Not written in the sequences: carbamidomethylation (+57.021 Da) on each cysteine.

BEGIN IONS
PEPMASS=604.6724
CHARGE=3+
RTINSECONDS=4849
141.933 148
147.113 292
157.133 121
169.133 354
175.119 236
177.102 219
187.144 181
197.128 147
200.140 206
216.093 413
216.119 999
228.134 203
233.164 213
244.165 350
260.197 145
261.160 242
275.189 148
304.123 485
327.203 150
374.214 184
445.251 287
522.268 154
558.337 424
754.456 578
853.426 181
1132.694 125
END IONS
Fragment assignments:
- 175.119: y1 +R
- 374.214: y4 +AAG
- 445.251: y5 +A
- 558.337: y6 +L
- 754.456: y8 +PV
- 261.160: b2 +LF
- 233.164: a2
- 327.203: LAAA internal
Candidates, best first:
1. LFVSEGAPGSLPVLAAAGR (probable, 90%)
Modifications: none | Theoretical neutral mass: 1810.9941 Da | Precursor mass error: +0.7 ppm | Protein match: Methionine--tRNA ligase, cytoplasmic (MARS1, Q2T9L8) | Organism: Bos taurus | Precursor neutral mass: 1810.995 Da | Residues the ladder does not order: L1-F2, V3-L11, P12-V13, A16-G18

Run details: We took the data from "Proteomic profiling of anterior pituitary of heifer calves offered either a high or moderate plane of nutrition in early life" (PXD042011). The specimen is from Bos taurus. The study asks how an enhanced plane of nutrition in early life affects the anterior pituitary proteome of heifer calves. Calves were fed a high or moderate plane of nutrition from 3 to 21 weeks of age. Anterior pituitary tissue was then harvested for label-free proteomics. Sample conditions: material: anterior pituitary; time: 21 weeks of age. Peptides were generated by digestion with trypsin. Note that the data were acquired on Q Exactive HF with HCD fragmentation.